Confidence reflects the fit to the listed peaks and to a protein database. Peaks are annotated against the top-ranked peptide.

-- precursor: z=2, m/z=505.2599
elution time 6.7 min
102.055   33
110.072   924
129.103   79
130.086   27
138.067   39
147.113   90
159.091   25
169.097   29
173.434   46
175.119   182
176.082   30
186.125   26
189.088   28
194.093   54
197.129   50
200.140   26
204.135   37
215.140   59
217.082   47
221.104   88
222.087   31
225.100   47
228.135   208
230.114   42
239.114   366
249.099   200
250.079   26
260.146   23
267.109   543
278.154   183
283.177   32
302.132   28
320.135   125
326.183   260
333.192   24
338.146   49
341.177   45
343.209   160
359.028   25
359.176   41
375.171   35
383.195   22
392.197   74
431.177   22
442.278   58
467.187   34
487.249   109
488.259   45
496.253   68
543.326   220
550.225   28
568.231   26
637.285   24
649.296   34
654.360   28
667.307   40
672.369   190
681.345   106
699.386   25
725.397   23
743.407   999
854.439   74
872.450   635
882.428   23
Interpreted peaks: 175.119 [y1 +R]; 343.209 [y3 +PA]; 442.278 [y4 +V]; 543.326 [y5 +T]; 672.369 [y6 +E]; 743.407 [y7 +A]; 872.450 [y8 +E]; 267.109 [b2 +HE]; 338.146 [b3 +A]; 467.187 [b4 +E]; 667.307 [b6 +TV]; 326.183 [y3-NH3]; 654.360 [y6-H2O]; 725.397 [y7-H2O]; 854.439 [y8-H2O]; 249.099 [b2-H2O]; 320.135 [b3-H2O]; 550.225 [b5-H2O]; 649.296 [b6-H2O]; 239.114 [a2]; 496.253 [p-H2O²⁺]; 169.097 [PA internal]; 197.129 [VP internal]; 431.177 [EAET internal]; 102.055 [imm. E]; 110.072 [imm. H]
Leading candidate: HEAETVPAR, 99%
Explained intensity: 73%
Bond coverage: 7 of 8
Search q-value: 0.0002
Measured neutral mass: 1008.505 Da
Residues the ladder does not order: P7-A8

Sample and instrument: Species of origin: Arabidopsis thaliana. Recorded for this sample: strain: T87 cell line; material: cultured cells; genotype: stably expressing 3xFLAG-10xHis-NRPE1 and GFP; extract: anti-FLAG affinity purified Pol V complex; medium: JPL3 medium. Peptides were generated by digestion with trypsin. Fragmentation: HCD; instrument: Q Exactive.